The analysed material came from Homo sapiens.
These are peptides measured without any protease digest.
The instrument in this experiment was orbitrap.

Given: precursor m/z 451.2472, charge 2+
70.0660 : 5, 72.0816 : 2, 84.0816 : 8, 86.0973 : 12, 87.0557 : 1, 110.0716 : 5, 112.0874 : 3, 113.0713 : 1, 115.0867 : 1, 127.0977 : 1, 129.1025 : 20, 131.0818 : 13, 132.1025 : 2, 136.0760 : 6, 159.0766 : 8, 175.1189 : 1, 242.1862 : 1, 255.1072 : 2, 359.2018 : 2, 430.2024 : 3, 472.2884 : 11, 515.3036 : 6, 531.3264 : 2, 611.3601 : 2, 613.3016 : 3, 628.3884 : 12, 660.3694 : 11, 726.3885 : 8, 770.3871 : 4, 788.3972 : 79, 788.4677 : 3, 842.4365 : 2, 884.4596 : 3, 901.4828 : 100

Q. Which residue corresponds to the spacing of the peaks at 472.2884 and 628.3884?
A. The step is 156.1000; arginine (R) has residue mass 156.1011 and matches it.

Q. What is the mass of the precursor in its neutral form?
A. 900.480 Da, from (m/z − 1.00728) × 2.

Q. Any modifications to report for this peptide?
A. None to report.

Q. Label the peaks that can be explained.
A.
132.1025 y1 +L
472.2884 y4 +PSR
628.3884 y5 +R
159.0766 b2 +SA
430.2024 b4 +DR
770.3871 b7 +PSR
611.3601 y5-NH3
726.3885 y6-NH3
131.0818 a2
901.4828 prec
70.0660 Imm-P
86.0973 Imm-L/I
112.0874 Imm-R-NH3

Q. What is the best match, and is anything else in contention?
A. SADRPSRL
Conf.: 99%

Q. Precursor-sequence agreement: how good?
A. Error in ppm: +2.3 (calculated m/z 451.2461).

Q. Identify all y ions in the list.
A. y1, y4 and y5.

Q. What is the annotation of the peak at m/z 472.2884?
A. The ion y4 accounts for m/z 472.2884: the last 4 residues (PSRL), charge 1+.